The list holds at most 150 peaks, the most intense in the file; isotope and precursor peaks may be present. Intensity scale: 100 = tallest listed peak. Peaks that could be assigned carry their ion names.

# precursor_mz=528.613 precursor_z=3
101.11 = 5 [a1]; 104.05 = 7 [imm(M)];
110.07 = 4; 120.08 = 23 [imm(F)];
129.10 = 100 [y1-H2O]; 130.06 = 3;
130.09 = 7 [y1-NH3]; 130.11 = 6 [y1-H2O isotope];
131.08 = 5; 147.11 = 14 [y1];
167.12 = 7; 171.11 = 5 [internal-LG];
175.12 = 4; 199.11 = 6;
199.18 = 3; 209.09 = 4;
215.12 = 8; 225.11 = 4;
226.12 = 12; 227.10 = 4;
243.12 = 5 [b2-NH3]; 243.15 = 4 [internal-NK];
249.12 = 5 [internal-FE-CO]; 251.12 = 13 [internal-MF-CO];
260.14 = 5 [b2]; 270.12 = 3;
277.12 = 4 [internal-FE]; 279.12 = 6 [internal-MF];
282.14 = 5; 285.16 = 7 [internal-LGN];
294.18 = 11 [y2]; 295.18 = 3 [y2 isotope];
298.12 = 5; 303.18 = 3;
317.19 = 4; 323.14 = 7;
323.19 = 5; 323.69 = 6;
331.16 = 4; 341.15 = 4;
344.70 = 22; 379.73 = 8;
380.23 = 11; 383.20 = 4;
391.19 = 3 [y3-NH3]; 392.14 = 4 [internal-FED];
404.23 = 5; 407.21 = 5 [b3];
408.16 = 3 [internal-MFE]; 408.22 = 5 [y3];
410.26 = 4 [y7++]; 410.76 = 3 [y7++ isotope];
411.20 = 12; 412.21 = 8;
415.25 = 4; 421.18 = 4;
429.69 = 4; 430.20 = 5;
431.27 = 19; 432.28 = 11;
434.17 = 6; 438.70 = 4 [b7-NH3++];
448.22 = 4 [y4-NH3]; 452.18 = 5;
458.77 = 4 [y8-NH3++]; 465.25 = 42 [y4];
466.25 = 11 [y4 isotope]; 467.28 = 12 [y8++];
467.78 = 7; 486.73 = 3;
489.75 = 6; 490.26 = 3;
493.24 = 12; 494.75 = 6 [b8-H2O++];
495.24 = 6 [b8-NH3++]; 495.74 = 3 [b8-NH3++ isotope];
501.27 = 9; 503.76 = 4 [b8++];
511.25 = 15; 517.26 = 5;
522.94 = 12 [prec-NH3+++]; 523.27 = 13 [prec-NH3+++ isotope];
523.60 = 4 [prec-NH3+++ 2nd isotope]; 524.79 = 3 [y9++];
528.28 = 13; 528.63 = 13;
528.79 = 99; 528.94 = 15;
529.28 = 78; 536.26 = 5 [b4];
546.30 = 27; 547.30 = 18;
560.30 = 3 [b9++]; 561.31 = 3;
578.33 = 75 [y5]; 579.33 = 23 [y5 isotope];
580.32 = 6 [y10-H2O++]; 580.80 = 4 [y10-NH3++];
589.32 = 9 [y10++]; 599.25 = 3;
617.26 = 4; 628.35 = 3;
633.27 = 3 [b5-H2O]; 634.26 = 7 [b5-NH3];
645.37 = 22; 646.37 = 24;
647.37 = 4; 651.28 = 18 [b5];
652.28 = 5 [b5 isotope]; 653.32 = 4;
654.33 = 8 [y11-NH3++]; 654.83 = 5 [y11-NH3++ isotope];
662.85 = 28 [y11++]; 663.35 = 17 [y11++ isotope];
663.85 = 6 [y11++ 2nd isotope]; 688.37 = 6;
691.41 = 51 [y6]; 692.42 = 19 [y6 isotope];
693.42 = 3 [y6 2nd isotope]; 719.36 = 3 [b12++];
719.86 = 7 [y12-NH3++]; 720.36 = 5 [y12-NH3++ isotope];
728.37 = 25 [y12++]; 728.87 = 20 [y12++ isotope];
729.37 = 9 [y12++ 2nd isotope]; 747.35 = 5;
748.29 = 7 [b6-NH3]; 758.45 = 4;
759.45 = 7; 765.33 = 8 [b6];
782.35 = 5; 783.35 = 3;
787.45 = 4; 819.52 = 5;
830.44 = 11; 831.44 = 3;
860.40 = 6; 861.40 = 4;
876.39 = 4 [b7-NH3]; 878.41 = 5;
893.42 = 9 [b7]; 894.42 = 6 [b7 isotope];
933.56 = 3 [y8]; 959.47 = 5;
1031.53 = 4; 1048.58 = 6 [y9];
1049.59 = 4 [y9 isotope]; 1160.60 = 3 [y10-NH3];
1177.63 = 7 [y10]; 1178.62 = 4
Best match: KMFEDNKLLGNFK, 99%
Modifications: none
Elemental formula: C72H114N18O20S
Calculated mass: 1582.8177 Da
Intensity explained: 53%
Backbone bonds with an ion: 12 of 12
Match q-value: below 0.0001
Protein match: Chaperone protein DnaK (dnaK, B2UKV6)
Location: 443-455
Observed mass: 1582.817 Da

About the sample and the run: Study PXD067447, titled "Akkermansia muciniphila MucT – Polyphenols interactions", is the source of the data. The sample comes from Akkermansia muciniphila ATCC BAA-835. The sample: strain: MucT (ATCC BAA-835); material: cells; medium: basal medium; treatment: vehicle control; time: 21 h. The protease used was trypsin. The peptide ions were fragmented by HCD; the mass spectrometer was Orbitrap Exploris 480.